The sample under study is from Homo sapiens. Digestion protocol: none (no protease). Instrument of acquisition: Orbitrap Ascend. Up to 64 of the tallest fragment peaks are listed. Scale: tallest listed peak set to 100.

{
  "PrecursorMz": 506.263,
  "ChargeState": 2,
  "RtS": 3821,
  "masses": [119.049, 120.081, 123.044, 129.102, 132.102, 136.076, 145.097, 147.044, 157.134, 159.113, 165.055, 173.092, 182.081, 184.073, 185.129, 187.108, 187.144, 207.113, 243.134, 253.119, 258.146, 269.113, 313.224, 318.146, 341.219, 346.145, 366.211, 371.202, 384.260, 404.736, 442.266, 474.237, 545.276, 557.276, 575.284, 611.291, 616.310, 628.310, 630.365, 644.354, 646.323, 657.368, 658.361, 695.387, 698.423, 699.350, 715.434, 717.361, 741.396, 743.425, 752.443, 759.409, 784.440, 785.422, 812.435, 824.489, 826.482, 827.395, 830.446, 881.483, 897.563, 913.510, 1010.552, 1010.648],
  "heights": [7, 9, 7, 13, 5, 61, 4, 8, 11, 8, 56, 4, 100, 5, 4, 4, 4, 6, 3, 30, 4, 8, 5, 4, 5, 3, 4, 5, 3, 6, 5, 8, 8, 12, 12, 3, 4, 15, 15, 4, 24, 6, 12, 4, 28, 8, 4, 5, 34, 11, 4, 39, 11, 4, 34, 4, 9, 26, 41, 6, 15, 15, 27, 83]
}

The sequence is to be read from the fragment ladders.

The 2+ precursor at m/z 506.263 corresponds to a neutral mass of 1010.511 Da.

y-ion ladder, read starting at the C-terminus, from H2O plus a proton (19.018):
y1 182.081: +163.063 = Y
y2 253.119: +71.038 = A
y? 827.395: +574.276 = a stretch of undetermined residues
Spacing between the final y ion and MH+: 184.12 = a gap that may be A + L/I (this step gives no order)

b ions, from the N-terminus, starting at a proton (1.007):
b2 185.129: +184.122 = a gap that may be A + L/I (this step gives no order)
b3 313.224: +128.095 = K
b4 442.266: +129.042 = E
b5 545.276: +103.010 = C
b6 658.361: +113.085 = L/I
b7 759.409: +101.048 = T
b8 830.446: +71.037 = A
Delta mass, final b ion to full peptide (MH+ minus water): 163.06 = Y

The steps fix (184.122 Da)KECLTAY, where a mass stands for residues that they leave open. Each L may be isoleucine.

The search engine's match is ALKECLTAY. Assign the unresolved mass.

AL accounts for the 184.122 gap (calc. 184.121).
Its calculated mass is 1010.511 Da, and the precursor gives 1010.511.

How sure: 0.99
Peak assignments: 182.081 is y1+ | 253.119 is y2+ | 827.395 is y7+ | 185.129 is b2+ | 313.224 is b3+ | 442.266 is b4+ | 545.276 is b5+ | 658.361 is b6+ | 759.409 is b7+ | 830.446 is b8+ | 741.396 is b7-H2O+ | 371.202 is b7-H2O++ | 812.435 is b8-H2O+ | 157.134 is a2+ | 630.365 is a6+ | 145.097 is internal TA-CO | 173.092 is internal TA | 258.146 is internal KE | 346.145 is internal ECL | 474.237 is internal LKEC | 136.076 is Imm-Y